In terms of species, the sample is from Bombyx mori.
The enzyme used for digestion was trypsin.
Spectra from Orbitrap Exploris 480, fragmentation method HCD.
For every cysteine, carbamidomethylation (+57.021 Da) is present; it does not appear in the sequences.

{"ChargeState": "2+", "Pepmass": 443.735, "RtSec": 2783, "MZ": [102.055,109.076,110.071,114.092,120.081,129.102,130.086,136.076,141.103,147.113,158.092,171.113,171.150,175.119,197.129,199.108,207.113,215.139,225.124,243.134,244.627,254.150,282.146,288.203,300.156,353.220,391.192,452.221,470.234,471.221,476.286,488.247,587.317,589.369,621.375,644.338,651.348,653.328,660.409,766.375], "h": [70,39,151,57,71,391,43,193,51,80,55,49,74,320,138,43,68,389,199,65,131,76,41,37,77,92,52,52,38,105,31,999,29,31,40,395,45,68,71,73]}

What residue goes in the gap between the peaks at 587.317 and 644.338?
The peaks are 57.021 apart, matching glycine (G) with residue mass 57.021.

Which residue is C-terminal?
Arginine, i.e. R.

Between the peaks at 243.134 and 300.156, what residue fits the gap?
The match is glycine (G): gap 57.022, residue mass 57.021.

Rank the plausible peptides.
ELGVPTDR - 0.99

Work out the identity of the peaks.
102.055 a1 | 158.092 y1-NH3 | 171.113 int LG | 175.119 y1 | 197.129 int VP | 199.108 int PT | 215.139 a2 | 225.124 b2-H2O | 243.134 b2 | 244.627 y4++ | 254.150 int GVP | 282.146 b3-H2O | 300.156 b3 | 391.192 y3 | 470.234 y4-H2O | 471.221 y4-NH3 | 488.247 y4 | 587.317 y5 | 644.338 y6

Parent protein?
L-dopachrome isomerase (692890, Q2F5Y8), residues 87 to 94.

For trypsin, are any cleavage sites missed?
None were missed.